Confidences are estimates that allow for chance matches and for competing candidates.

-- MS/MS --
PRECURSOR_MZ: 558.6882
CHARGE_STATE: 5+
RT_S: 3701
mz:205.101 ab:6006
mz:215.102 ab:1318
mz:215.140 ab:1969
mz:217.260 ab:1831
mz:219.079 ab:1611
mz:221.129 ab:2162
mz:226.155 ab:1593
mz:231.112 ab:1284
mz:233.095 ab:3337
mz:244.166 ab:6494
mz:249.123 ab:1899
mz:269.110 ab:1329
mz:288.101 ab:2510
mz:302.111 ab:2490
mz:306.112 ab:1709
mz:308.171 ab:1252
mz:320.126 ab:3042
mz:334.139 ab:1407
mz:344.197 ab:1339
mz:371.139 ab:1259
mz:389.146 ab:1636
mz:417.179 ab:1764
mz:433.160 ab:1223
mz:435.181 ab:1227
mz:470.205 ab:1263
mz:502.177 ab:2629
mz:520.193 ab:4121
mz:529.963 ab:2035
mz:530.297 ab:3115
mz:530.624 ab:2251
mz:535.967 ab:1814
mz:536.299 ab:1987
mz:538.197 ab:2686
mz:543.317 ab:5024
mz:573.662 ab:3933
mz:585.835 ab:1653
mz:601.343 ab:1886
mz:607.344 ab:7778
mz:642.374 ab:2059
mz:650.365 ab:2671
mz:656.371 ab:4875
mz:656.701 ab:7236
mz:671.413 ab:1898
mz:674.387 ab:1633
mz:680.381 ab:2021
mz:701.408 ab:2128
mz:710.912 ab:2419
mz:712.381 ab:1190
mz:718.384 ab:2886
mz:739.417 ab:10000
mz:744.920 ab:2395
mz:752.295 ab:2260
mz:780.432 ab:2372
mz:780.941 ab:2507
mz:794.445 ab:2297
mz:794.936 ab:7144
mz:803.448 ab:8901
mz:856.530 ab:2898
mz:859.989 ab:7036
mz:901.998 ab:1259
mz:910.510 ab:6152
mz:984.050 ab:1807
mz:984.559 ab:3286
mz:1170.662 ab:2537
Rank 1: TMSMSVDAFTIQGHLWQGKKPTTPK
Est. probability: 0.99
PTMs: none; Monoisotopic mass: 2788.4040 Da; Precursor mass error: +0.2 ppm; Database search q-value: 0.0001; Protein match: Calmodulin-regulated spectrin-associated protein 3 (CAMSAP3, Q9P1Y5); Organism: Homo sapiens
Matched peaks: a2 at 205.101 | int VD at 215.102 | int TI at 215.140 | int MS at 219.079 | int FT-28 at 221.129 | y2-18 at 226.155 | int FT-18 at 231.112 | b2 at 233.095 | y2 at 244.166 | int FT at 249.123 | int SMS-18 at 288.101 | b3-18 at 302.111 | int SMS at 306.112 | int GHL at 308.171 | b3 at 320.126 | int DAF at 334.139 | b4-18 at 433.160 | b5-18 at 520.193 | y14^3+ at 535.967 | y14^3+ isotope at 536.299 | b5 at 538.197 | y5 at 543.317 | y15^3+ at 573.662 | y10^2+ at 585.835 | y16^3+ at 607.344 | y11^2+ at 642.374 | y17^3+ at 656.371 | y17^3+ isotope at 656.701 | y6 at 671.413 | y12^2+ at 710.912 | y19^3+ at 718.384 | y13^2+ at 739.417 | b7 at 752.295 | y21^3+ at 780.432 | y14-18^2+ at 794.445 | y14-17^2+ at 794.936 | y14^2+ at 803.448 | y8 at 856.530 | y15^2+ at 859.989 | y16-17^2+ at 901.998 | y16^2+ at 910.510 | y17^2+ at 984.050 | y17^2+ isotope at 984.559 | y10 at 1170.662

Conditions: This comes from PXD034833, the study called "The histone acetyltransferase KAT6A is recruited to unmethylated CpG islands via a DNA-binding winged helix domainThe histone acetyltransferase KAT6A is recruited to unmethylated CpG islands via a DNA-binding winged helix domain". The biological material was derived from Homo sapiens. Affinity purification–mass spectrometry to identify interaction partners of the histone acetyltransferase KAT6A. FLAG-HA-tagged wild-type KAT6A, a winged helix WH1 KQ-AA DNA-binding mutant and a FLAG-HA-GFP control were stably expressed in HEK293 cells and immunoprecipitated, in biological triplicates. The peptides result from digestion with trypsin. MS/MS on Q Exactive HF, fragmentation by HCD.